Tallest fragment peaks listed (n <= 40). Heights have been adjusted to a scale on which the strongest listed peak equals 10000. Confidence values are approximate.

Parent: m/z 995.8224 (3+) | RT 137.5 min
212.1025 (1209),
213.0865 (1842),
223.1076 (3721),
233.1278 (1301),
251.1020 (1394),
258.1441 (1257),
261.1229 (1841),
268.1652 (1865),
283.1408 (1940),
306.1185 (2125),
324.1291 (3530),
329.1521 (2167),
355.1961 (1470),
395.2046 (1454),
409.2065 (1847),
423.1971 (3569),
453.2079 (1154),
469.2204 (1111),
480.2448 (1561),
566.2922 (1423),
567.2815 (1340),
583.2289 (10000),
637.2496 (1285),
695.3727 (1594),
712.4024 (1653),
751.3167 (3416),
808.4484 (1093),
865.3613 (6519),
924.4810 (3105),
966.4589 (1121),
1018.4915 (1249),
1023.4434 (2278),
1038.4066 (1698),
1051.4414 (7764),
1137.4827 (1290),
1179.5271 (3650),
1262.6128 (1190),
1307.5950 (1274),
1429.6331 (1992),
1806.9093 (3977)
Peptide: HGEVC(+57.02)PANWKPNSATIKPDPVASLSYF
P(correct): 90%
Mods: carbamidomethylation on C5
Elemental formula: C135H201N35O40S
Theoretical neutral mass: 2984.4491 Da
Intensity explained: 73%
Backbone bonds with an ion: 8 of 26
Protein: Thioredoxin peroxidase (TPx-2, Q9Y0D3)
Order taken from the database: H1-E3, P6-A7, P11-S25, Y26-F27
Fragment matches: 212.1025 b4 2+, 213.0865 internal PD, 223.1076 internal SY-CO, 251.1020 internal SY, 258.1441 internal VAS, 268.1652 internal PVA, 283.1408 internal PAN, 306.1185 b3-H2O, 324.1291 b3, 329.1521 y2, 355.1961 internal PVAS, 395.2046 a4, 409.2065 internal PDPV, 423.1971 b4, 469.2204 internal PANW, 480.2448 internal PDPVA, 583.2289 b5, 751.3167 b7, 865.3613 b8, 1023.4434 a9, 1051.4414 b9, 1179.5271 b10, 1806.9093 y17

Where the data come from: The sample was prepared from Schistosoma mansoni. The sample: material: male head; time: adult, 45 days after mouse infection; sex: male. The peptides come from proteins digested with trypsin.